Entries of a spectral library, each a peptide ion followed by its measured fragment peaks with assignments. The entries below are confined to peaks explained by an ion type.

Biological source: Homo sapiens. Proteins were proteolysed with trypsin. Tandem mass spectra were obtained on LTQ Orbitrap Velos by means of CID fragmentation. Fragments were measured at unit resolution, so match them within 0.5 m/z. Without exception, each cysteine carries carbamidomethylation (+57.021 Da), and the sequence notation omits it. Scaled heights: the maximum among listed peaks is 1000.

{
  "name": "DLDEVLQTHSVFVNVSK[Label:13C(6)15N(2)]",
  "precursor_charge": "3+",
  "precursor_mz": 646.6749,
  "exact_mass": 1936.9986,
  "mz_values": [201.05, 229.06, 344.16, 473.01, 544.16, 560.77, 563.37, 572.27, 618.42, 674.98, 683.98, 701.36, 702.26, 733.29, 783.39, 789.03, 798.09, 813.32, 846.67, 855.61],
  "intensity_values": [54, 44, 46, 52, 40, 44, 137, 57, 271, 81, 569, 229, 79, 221, 45, 91, 213, 50, 139, 1000],
  "annotation": ["a2", "b2", "b3", "b4", "a5", "b10-H2O++", "y10++", "b5", "y11-H2O++", "y12-H2O++", "y12++", "y6", "y6 isotope", "y13++ or b13-H2O++", "y7-NH3", "y14-H2O++", "y14++", "b7", "y15-H2O++ or y15-NH3++", "y15++"]
}
Reliability: secure, 99%